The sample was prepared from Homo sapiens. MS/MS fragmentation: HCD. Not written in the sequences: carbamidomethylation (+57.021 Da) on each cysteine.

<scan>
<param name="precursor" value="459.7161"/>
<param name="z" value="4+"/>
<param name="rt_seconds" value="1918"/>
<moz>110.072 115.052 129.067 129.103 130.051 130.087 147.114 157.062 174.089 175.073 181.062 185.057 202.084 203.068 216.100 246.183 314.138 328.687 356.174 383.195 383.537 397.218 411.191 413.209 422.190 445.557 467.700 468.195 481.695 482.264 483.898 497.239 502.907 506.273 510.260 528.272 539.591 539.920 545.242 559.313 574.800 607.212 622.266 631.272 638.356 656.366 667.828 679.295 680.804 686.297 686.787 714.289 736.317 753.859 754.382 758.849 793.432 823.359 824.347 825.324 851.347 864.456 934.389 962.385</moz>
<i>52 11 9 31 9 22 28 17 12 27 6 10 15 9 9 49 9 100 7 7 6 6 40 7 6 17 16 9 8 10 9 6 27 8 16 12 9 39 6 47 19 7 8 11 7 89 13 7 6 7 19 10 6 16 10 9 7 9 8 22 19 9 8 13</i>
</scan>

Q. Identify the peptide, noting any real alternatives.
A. NSQGDGEHFAHPPSEVK - 99%

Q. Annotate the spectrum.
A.
328.687 y6^2+
656.366 y6
110.072 immonium H
246.183 y2
559.313 y5
411.191 int(PPSE)
129.103 y1-18
147.114 y1
502.907 y14^3+
825.324 b8
130.087 y1-17
574.800 y10^2+
445.557 y12^3+
510.260 int(PPSEV)
753.859 y14^2+
202.084 b2
667.828 y12^2+
174.089 a2
185.057 b2-17
314.138 int(PSE)
483.898 y13^3+
216.100 int(SQ)
864.456 y8
506.273 y9^2+
413.209 int(PSEV)
356.174 int(HFA)
638.356 y6-18
793.432 y7
383.537 y10^3+
397.218 y7^2+